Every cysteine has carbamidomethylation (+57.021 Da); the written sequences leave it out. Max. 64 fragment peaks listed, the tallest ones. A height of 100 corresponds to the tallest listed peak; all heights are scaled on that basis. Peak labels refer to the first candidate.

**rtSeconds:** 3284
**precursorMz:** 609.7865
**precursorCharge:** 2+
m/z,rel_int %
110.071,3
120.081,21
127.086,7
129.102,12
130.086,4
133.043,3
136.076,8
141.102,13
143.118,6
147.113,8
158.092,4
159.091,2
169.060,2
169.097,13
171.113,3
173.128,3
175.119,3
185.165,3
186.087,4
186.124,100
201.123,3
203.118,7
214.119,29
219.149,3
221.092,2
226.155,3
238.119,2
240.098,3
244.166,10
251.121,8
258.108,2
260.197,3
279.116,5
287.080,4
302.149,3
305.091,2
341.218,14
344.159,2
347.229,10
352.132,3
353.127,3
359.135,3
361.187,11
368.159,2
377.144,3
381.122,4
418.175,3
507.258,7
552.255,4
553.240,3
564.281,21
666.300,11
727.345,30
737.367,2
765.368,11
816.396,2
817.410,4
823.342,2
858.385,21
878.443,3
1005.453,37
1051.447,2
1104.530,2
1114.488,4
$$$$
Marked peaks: {"y1": 147.113, "y2": 260.197, "y3": 347.229, "y4": 507.258, "y5": 564.281, "y6": 727.345, "y7": 858.385, "y8": 1005.453, "y9": 1104.530, "b2": 214.119, "b3": 361.187, "y1-H2O": 129.102, "y1-NH3": 130.086, "b3-NH3": 344.159, "a2": 186.124, "int SI-CO": 173.128, "int SI": 201.123, "int YG": 221.092, "int FM-CO": 251.121, "int FM": 279.116, "int GCS-H2O": 287.080, "int GCS": 305.091, "int MYG": 352.132, "int YGC": 381.122, "int GCSI": 418.175, "Imm-F": 120.081, "Imm-C(cam)": 133.043, "Imm-Y": 136.076}
Ranking:
#1 NVFMYGCSIK	secure
PTMs: only the fixed ones | Molecular formula: C54H83N13O15S2 | Intensity explained: 68% | Bond coverage: 9 of 9 | Protein match: Cytosolic carboxypeptidase 1 (AGTPBP1, Q9UPW5) | Taxon: Homo sapiens | Neutral mass: 1217.558 Da | Stretches of unproven order: none

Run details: Organism(s): Homo sapiens. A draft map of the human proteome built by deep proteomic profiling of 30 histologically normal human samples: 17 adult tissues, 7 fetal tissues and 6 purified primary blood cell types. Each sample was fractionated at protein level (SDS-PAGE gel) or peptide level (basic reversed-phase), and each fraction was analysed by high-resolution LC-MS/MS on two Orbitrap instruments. Sample details: clinical group: histologically normal; time: adult; material: retina; extract: basic reversed-phase peptide fractionation; method: basic reversed-phase fractionation, LTQ Orbitrap Elite; fraction: 20. enzyme=trypsin. How were the ions fragmented? By HCD.